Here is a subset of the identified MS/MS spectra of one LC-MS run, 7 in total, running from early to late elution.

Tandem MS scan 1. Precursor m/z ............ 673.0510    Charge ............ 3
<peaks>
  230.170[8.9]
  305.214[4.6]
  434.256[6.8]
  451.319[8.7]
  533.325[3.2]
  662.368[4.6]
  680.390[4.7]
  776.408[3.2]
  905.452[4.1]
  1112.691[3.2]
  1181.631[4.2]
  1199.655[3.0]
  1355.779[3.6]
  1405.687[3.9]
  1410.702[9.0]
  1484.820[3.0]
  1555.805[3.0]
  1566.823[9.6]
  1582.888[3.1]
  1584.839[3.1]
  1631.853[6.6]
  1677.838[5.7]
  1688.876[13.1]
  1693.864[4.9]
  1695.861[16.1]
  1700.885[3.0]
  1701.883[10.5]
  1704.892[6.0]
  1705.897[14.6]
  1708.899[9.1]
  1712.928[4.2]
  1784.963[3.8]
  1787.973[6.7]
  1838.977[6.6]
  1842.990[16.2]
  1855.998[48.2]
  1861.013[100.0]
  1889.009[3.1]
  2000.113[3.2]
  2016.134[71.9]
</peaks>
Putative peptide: (+304.21)-EVENEK(+304.21)NDK(+304.21)
Reliability: high, 90%
Could also be: none in contention
Chemical formula: C68[13C]21H148N16[15N]6O29; Monoisotopic mass: 2016.1309 Da; Matched intensity: 13%
Peak assignments: 1566.823 [b8], 451.319 [y1], 434.256 [b1], 680.390 [y3], 662.368 [b3], 305.214 [intact tag], 905.452 [b5], 1355.779 [y6], 776.408 [b4], 1112.691 [y4], 533.325 [b2], 1484.820 [y7]

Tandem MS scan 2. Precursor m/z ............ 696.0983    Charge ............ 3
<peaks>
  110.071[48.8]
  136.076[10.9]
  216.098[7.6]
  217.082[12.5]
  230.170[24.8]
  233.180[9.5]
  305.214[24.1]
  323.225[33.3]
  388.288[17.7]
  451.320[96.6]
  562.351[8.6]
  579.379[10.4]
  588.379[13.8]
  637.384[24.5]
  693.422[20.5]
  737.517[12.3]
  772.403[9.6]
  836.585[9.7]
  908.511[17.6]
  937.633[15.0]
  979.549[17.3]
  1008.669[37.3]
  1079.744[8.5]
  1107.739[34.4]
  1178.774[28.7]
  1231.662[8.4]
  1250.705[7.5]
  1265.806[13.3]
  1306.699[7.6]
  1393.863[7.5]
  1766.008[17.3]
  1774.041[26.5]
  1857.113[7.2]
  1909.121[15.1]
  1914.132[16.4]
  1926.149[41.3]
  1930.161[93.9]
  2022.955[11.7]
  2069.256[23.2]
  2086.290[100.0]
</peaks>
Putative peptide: (+304.21)-K(+304.21)VTAVASQNQK(+304.21)
Reliability: very high, 99%
Could also be: none in contention
Chemical formula: C73[13C]21H163N19[15N]6O26; Monoisotopic mass: 2085.2728 Da; Matched intensity: 49%; Protein match: Transmembrane protein 214 (Tmem214, A1L1L2); Protein's organism: Rattus norvegicus
Peak assignments: 2086.290 [precursor], 451.320 [y1], 1008.669 [b4], 1107.739 [b5], 1178.774 [b6], 305.214 [intact tag], 693.422 [y3], 908.511 [y5], 979.549 [y6], 937.633 [b3], 1265.806 [b7], 737.517 [b1], 579.379 [y2], 836.585 [b2], 562.351 [y2-NH3], 1079.744 [a5], 1250.705 [y9], 1393.863 [b8]

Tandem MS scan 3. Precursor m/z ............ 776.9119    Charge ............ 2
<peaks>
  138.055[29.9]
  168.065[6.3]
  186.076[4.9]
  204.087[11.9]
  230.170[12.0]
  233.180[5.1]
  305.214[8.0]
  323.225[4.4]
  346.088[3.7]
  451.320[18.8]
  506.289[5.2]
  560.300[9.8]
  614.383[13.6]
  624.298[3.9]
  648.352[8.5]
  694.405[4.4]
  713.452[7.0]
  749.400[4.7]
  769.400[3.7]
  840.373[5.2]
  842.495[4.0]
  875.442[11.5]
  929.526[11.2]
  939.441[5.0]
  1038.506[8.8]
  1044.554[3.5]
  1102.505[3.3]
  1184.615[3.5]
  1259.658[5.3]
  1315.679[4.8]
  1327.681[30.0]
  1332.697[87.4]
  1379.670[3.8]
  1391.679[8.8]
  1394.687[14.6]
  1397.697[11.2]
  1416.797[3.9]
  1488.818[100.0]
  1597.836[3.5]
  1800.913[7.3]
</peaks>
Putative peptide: (+304.21)-GM(+15.99)DSEVYK(+304.21)
Reliability: very high, 99%
Could also be: none in contention
Chemical formula: C55[13C]14H111N11[15N]4O22S; Monoisotopic mass: 1551.8100 Da; Matched intensity: 23%; Protein match: Potassium/sodium hyperpolarization-activated cyclic nucleotide-gated channel 1 (Hcn1, Q9JKB0); Protein's organism: Rattus norvegicus
Peak assignments: 451.320 [y1], 614.383 [y2], 875.442 [b6-CH4SO], 929.526 [y5], 560.300 [b3-CH4SO], 1038.506 [b7-CH4SO], 305.214 [intact tag], 713.452 [y3], 840.373 [b5], 939.441 [b6], 842.495 [y4], 624.298 [b3], 1044.554 [y6], 1102.505 [b7]

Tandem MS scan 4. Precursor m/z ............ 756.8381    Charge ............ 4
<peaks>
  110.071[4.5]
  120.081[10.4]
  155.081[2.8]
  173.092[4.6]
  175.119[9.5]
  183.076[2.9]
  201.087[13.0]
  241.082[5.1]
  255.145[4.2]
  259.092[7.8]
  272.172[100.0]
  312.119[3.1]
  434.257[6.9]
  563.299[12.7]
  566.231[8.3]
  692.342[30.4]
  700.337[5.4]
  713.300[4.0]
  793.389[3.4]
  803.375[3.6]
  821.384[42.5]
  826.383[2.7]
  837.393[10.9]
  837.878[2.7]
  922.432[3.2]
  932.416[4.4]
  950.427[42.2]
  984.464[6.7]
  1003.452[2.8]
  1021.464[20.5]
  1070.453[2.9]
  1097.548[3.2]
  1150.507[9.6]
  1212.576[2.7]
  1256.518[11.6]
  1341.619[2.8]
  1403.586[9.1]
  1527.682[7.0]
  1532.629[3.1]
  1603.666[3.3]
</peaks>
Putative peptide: (+304.21)-EEEEEAEAEFGEEDLFHQQGDPR
Reliability: very high, 99%
Could also be: none in contention
Chemical formula: C122[13C]7H187N31[15N]2O51; Monoisotopic mass: 3023.3229 Da; Matched intensity: 88%; Protein match: Lamin B2 (Lmnb2, A0A8I5ZMS1); Protein's organism: Rattus norvegicus
Peak assignments: 272.172 [y2], 821.384 [b4], 950.427 [b5], 692.342 [b3], 1021.464 [b6], 201.087 [int. EA], 563.299 [b2], 837.393 [y7], 120.081 [imm F], 1150.507 [b7], 175.119 [y1], 259.092 [int. EE], 1527.682 [y13], 434.257 [b1], 984.464 [y8], 700.337 [y6], 241.082 [int. EE-H2O], 173.092 [int. EA-CO], 110.071 [imm H], 932.416 [b5-H2O], 255.145 [y2-NH3], 803.375 [b4-H2O], 793.389 [a4], 922.432 [a5], 1097.548 [y9], 183.076 [int. EA-H2O], 1003.452 [b6-H2O], 1341.619 [y11], 1212.576 [y10], 837.878 [y14^2]

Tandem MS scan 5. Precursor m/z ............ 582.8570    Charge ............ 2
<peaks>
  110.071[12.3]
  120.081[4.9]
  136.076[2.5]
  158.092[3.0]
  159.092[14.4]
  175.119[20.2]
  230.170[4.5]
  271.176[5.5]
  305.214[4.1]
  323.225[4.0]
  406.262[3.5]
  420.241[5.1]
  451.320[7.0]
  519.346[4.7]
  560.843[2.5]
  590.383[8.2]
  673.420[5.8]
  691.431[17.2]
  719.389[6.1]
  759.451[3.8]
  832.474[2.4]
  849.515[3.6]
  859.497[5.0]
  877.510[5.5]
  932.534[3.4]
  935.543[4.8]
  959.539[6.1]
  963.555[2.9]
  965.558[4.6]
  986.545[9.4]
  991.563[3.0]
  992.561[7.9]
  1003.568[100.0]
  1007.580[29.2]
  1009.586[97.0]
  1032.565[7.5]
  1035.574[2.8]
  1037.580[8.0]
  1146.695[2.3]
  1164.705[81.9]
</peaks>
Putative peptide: (+304.21)-TLATWLR
Reliability: very high, 99%
Could also be: none in contention
Chemical formula: C48[13C]7H90N12[15N]2O13; Monoisotopic mass: 1163.6987 Da; Matched intensity: 35%; Protein match: Bcl-2-related ovarian killer protein (Bok, Q792S6); Protein's organism: Rattus norvegicus
Peak assignments: 1164.705 [precursor], 175.119 [y1], 691.431 [b4], 159.092 [imm W], 590.383 [b3], 673.420 [b4-H2O], 271.176 [y2-NH3], 877.510 [b5], 859.497 [b5-H2O], 519.346 [b2], 305.214 [intact tag], 759.451 [y6], 849.515 [a5], 406.262 [b1], 158.092 [y1-NH3]

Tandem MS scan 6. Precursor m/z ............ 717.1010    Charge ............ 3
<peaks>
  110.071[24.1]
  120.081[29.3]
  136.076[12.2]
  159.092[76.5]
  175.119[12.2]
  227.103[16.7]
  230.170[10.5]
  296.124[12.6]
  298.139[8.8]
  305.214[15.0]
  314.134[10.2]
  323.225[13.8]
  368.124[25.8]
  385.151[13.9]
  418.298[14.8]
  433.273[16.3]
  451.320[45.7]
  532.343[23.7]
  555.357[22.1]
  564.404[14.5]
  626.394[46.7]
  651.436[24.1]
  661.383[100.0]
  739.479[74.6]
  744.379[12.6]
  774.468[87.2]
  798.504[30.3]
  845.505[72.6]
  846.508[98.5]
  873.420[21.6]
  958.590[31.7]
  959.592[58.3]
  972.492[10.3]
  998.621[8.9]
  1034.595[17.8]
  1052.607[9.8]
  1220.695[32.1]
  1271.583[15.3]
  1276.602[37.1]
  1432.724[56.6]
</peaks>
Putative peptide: (+304.21)-IHALPESVSIFSLK(+304.21)
Reliability: very high, 99%
Could also be: none in contention
Chemical formula: C88[13C]14H167N19[15N]4O26; Monoisotopic mass: 2148.2804 Da; Matched intensity: 34%; Protein match: Cyclin-dependent kinase 17 (Cdk17, O35831); Protein's organism: Rattus norvegicus
Peak assignments: 739.479 [b4], 626.394 [b3], 451.320 [y1], 1220.695 [b9-H2O], 798.504 [y4], 120.081 [imm F], 651.436 [y3], 110.071 [imm H], 555.357 [b2], 1034.595 [b7-H2O], 305.214 [intact tag], 418.298 [b1], 564.404 [y2], 296.124 [int. PES-H2O], 314.134 [int. PES], 1052.607 [b7], 998.621 [y6]

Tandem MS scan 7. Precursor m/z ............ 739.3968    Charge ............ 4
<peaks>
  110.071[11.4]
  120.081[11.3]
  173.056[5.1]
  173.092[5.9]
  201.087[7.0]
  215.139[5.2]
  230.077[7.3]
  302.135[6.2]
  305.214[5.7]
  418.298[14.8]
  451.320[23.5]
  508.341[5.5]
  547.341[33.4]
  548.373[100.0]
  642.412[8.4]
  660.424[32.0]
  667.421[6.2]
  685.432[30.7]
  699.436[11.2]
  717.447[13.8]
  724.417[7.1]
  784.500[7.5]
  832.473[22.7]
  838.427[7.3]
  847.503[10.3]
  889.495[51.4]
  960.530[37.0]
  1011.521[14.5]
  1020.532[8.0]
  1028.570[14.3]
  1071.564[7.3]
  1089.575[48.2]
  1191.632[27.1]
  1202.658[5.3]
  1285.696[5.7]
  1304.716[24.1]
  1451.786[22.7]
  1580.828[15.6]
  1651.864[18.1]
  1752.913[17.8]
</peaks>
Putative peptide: (+304.21)-IEIGDGAELTAEFLYDEVHPK(+304.21)
Reliability: very high, 99%
Could also be: none in contention
Chemical formula: C122[13C]14H210N26[15N]4O42; Monoisotopic mass: 2953.5570 Da; Matched intensity: 93%
Peak assignments: 548.373 [y2], 889.495 [b6], 1089.575 [b8], 960.530 [b7], 547.341 [b2], 660.424 [b3], 685.432 [y3], 1191.632 [y7], 1304.716 [y8], 451.320 [y1], 1451.786 [y9], 832.473 [b5], 1651.864 [y11], 1752.913 [y12], 1580.828 [y10], 418.298 [b1], 1028.570 [y6], 717.447 [b4], 110.071 [imm H], 120.081 [imm F], 699.436 [b4-H2O], 642.412 [b3-H2O], 784.500 [y4], 230.077 [int. GDG], 1071.564 [b8-H2O], 201.087 [int. AE], 667.421 [y3-H2O], 302.135 [int. TAE], 173.092 [int. TA], 1285.696 [b10-H2O], 305.214 [intact tag], 1202.658 [b9], 215.139 [int. LT], 173.056 [int. GD]

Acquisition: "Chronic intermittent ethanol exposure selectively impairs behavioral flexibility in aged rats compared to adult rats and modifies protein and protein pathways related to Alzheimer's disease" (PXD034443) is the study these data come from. Derived from Rattus norvegicus. Conditions of this sample: material: hippocampus; time: young adult (8 weeks old at start); tmt mix: ethanol gavage and water gavage rats; fraction: 18. The sample was digested using trypsin. Instrument of acquisition: Q Exactive HF.